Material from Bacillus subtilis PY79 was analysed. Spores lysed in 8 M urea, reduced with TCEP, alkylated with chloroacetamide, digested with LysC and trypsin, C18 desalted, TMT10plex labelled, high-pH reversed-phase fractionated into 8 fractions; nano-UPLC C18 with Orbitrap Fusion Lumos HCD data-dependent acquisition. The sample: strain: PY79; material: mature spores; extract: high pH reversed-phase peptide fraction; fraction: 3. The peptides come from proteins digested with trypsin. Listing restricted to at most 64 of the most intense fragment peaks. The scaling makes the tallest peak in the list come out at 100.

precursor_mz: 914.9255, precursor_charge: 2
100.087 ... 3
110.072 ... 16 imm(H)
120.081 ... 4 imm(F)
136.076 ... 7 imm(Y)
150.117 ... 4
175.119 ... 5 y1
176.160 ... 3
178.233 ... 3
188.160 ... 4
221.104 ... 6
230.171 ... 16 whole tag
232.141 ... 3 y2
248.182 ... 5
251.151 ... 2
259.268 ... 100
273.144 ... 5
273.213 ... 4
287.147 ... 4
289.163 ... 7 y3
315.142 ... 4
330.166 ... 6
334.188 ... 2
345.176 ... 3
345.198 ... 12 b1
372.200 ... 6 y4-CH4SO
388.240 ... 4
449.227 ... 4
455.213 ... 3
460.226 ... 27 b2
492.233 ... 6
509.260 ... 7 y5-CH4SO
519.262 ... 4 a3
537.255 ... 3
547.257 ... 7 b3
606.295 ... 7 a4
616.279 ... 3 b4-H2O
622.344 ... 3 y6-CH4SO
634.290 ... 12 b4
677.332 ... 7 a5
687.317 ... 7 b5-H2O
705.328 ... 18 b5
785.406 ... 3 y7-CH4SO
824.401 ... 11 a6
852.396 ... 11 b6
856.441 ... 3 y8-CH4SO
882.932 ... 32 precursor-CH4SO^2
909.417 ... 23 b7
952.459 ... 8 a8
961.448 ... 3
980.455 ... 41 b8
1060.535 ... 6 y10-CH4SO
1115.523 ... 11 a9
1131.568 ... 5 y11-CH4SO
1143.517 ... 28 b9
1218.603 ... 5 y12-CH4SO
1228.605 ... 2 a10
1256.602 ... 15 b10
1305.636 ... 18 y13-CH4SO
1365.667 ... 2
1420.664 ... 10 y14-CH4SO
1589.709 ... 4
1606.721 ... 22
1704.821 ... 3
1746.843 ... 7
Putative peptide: (+229.16)-DDSSAFGAYLHM(+15.99)GGR (very strong)
Molecular formula: C75[13C]4H118N21[15N]O26S
Calculated mass: 1827.8413 Da
Precursor mass error: -2.6 ppm
Intensity explained: 65%
Cleavages seen: 13 of 14
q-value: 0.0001
Organism: Bacillus subtilis
Neutral mass: 1827.836 Da
Order taken from the database: H11-M12